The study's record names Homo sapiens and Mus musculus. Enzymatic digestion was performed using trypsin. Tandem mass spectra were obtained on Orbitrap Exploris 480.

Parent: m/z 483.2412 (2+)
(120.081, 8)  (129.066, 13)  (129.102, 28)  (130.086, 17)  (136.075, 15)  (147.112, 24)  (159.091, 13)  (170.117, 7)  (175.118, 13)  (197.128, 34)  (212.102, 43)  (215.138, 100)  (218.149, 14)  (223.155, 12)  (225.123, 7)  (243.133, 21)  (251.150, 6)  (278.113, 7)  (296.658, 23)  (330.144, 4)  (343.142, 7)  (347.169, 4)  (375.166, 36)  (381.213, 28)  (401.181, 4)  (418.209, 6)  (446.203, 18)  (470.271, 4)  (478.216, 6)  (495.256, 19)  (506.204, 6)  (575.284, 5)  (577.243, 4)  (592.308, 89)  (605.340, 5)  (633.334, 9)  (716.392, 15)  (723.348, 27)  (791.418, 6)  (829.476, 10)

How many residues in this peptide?
Peptide length = 8 residues.

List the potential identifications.
EIMPNYAK (secure)

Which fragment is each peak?
a2: 215.138
y5: 592.308
internal PN: 212.102
internal PNY: 375.166
y1-H2O: 129.102
y3: 381.213
y6: 723.348
y1: 147.112
y5^2: 296.658
b2: 243.133
y4: 495.256
internal PNYA: 446.203
y1-NH3: 130.086
imm Y: 136.075
y2: 218.149
b2-H2O: 225.123
internal NY: 278.113
internal MPN: 343.142
internal MPNY: 506.204
y5-NH3: 575.284

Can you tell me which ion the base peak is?
m/z 215.138 = a2; the first 2 residues (EI), charge 1+, minus CO.